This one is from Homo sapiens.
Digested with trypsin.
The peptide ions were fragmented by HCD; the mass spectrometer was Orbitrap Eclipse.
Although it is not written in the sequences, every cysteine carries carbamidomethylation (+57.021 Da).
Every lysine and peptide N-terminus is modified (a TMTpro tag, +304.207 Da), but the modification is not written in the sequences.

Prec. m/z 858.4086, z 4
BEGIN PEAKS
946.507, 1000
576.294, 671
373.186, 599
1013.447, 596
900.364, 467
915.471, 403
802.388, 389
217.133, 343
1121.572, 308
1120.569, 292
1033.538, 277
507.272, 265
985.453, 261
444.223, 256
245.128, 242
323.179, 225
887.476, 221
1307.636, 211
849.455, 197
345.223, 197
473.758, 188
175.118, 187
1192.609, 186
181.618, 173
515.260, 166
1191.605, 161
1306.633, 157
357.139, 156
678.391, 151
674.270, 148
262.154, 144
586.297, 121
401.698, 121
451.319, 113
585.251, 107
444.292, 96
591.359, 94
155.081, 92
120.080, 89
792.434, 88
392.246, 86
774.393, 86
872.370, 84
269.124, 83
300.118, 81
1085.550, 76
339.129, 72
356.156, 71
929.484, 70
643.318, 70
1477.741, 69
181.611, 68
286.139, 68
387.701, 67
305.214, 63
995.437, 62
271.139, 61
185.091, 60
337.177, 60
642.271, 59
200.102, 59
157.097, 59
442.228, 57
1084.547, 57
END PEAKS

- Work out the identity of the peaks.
  175.118: y1 +R, 345.223: y3 +GL, 444.292: y4 +V, 591.359: y5 +F, 678.391: y6 +S, 792.434: y7 +N, 849.455: y8 +G, 946.507: y9 +P, 473.758: y9++, 1033.538: y10 +S, 1120.569: y11 +S, 1191.605: y12 +A, 1306.633: y13 +D, 392.246: b1 +S, 507.272: b2 +D, 674.270: b3 +S[+79.9663], 900.364: b5 +PE, 1013.447: b6 +I, 929.484: y9-NH3, 576.294: b3-H3PO4, 802.388: b5-H3PO4, 915.471: b6-H3PO4, 995.437: b6-H2O, 872.370: a5, 985.453: a6, 155.081: GP internal, 157.097: VG internal, 185.091: PS internal, 200.102: QA internal, 217.133: PF-CO internal, 245.128: PF internal, 269.124: PGN internal, 271.139: QAA internal, 286.139: DGL internal, 300.118: PSD internal, 356.156: SPGN internal, 357.139: GPSD internal, 373.186: PFQ internal, 444.223: PFQA internal, 515.260: PFQAA internal, 585.251: PSDGLD internal, 586.297: PFQAAA internal, 120.080: Imm-F, 305.214: tag ion, 1121.572: y11 isotope, 1192.609: y12 isotope, 1307.636: y13 isotope

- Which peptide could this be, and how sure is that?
  SDS[+79.9663]PEIPFQAAAGPSDGLDASSPGNSFVGLR
Estimated probability: 0.99

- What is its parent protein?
  TP53-binding protein 1 (TP53BP1, Q12888), residues 1460 to 1490.

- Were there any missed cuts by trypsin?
  No.

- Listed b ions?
  b1, b2, b3, b5 and b6.

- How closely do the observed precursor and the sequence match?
  Referenced to the computed m/z of 858.4085, the error is +0.1 ppm.